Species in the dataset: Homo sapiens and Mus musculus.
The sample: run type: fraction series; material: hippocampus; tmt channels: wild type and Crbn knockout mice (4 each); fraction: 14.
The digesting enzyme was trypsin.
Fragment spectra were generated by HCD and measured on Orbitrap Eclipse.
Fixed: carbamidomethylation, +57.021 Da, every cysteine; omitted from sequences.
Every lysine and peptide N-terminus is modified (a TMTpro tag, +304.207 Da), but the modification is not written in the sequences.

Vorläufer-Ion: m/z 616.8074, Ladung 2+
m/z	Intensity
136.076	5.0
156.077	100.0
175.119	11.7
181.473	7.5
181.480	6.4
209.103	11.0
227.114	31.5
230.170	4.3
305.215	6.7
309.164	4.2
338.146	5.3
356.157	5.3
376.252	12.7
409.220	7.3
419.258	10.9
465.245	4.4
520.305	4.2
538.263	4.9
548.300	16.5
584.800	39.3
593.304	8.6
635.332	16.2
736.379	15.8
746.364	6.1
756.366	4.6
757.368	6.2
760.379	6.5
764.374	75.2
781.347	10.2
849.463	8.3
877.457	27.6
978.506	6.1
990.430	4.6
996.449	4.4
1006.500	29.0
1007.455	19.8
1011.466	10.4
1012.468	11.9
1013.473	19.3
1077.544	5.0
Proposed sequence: NESELEAH, 99%
Elemental formula: C45[13C]7H82N12[15N]2O20
Calculated mass: 1231.6005 Da
Matched intensity: 64%
Backbone bonds with an ion: 7 of 7
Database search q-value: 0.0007
Observed mass: 1231.600 Da
Peptide ends: one end was not made by the enzyme
Matched peaks: 156.077 is y1, 764.374 is b4, 227.114 is y2, 1006.500 is b6, 877.457 is b5, 548.300 is b2, 635.332 is b3, 736.379 is a4, 209.103 is y2-18, 419.258 is b1, 849.463 is a5, 305.215 is cleaved tag, 978.506 is a6, 746.364 is b4-18, 356.157 is y3, 338.146 is y3-18, 1077.544 is b7, 520.305 is a2